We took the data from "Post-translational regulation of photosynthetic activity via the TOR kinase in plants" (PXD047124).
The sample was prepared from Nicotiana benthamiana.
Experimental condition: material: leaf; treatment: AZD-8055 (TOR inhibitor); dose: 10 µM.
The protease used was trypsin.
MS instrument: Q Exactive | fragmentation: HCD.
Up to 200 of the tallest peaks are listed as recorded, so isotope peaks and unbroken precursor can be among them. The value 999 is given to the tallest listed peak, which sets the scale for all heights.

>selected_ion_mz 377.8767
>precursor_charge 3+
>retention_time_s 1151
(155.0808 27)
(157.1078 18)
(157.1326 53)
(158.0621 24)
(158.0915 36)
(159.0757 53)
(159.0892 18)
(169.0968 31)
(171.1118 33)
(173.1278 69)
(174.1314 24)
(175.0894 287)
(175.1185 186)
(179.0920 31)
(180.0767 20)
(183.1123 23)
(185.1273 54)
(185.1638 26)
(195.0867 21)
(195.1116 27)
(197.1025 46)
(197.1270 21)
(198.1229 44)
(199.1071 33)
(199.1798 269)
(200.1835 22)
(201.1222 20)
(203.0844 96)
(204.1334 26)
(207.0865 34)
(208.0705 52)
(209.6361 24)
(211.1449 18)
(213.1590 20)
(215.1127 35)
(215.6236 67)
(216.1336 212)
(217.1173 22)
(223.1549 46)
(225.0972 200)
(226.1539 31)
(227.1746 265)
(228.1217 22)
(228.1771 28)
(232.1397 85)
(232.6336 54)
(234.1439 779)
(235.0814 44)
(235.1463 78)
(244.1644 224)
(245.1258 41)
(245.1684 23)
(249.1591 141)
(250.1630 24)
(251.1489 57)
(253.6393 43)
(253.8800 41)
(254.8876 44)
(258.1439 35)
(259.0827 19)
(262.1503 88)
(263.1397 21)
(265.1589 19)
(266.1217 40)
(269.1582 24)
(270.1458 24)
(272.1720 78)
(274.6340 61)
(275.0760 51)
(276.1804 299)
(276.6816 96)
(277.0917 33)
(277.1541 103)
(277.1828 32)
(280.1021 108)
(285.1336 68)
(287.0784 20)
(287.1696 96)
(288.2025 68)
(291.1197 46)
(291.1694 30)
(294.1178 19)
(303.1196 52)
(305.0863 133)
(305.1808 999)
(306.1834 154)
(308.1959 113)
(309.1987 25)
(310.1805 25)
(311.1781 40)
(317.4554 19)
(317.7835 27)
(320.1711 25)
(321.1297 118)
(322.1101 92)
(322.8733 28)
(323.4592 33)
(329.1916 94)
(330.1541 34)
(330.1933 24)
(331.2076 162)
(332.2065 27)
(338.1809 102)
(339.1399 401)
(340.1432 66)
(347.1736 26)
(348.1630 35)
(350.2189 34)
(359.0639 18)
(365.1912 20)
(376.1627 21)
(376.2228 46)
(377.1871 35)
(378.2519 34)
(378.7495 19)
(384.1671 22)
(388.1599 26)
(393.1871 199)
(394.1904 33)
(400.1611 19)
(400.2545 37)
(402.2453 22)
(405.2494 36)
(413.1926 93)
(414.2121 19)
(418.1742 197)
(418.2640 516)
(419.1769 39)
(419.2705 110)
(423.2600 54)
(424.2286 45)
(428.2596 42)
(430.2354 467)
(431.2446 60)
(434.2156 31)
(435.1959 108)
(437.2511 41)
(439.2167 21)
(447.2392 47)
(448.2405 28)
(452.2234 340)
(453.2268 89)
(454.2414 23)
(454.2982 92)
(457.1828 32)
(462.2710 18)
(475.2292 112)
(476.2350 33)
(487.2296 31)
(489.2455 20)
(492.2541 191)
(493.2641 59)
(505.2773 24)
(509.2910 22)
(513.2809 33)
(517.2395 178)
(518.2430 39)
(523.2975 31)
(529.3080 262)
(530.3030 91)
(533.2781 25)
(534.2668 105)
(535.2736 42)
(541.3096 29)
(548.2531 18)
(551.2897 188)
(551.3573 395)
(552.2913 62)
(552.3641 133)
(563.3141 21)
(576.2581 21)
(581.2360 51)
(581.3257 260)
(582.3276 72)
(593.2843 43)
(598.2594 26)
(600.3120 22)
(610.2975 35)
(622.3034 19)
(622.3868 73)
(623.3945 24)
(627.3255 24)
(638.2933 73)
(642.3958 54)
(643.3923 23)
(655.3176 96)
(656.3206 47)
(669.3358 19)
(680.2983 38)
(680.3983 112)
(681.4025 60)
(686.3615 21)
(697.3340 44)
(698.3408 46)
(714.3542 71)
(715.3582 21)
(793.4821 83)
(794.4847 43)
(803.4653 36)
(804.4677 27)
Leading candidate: NSHIVYLASK
Estimated confidence: 0.99
Mods: none
Elemental formula: C51H82N14O15
Mass error: -0.1 ppm
Intensity explained: 38%
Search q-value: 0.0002
Protein: Protein EXORDIUM-like 2 (LOC104213159, A0A1U7V7E4)
Precursor neutral mass: 1130.608 Da
Residues the ladder does not order: S2-H3, S9-K10
Peaks accounted for: y4-17(2+) at 201.1222, y4(2+) at 209.6361, y2-18 at 216.1336, y2-17 at 217.1173, y2 at 234.1439, y2 isotope at 235.1463, y3-18 at 287.1696, y5(2+) at 291.1694, y3 at 305.1808, y3 isotope at 306.1834, internal SHI-18 at 320.1711, b3-18 at 321.1297, b3-17 at 322.1101, internal SHI at 338.1809, b3 at 339.1399, b3 isotope at 340.1432, internal HIV at 350.2189, internal IVY at 376.2228, y4-18 at 400.2545, y4 at 418.2640, y4 isotope at 419.2705, a4 at 424.2286, b4-18 at 434.2156, b4-17 at 435.1959, internal SHIV at 437.2511, b4 at 452.2234, b4 isotope at 453.2268, y9(2+) at 509.2910, internal HIVY at 513.2809, a5 at 523.2975, b5-18 at 533.2781, b5-17 at 534.2668, b5-17 isotope at 535.2736, b5 at 551.2897, b5 isotope at 552.2913, y5-18 at 563.3141, y5 at 581.3257, y5 isotope at 582.3276, y6 at 680.3983, y6 isotope at 681.4025, a6 at 686.3615, b6-17 at 697.3340, b6 at 714.3542, b6 isotope at 715.3582, y7 at 793.4821, y7 isotope at 794.4847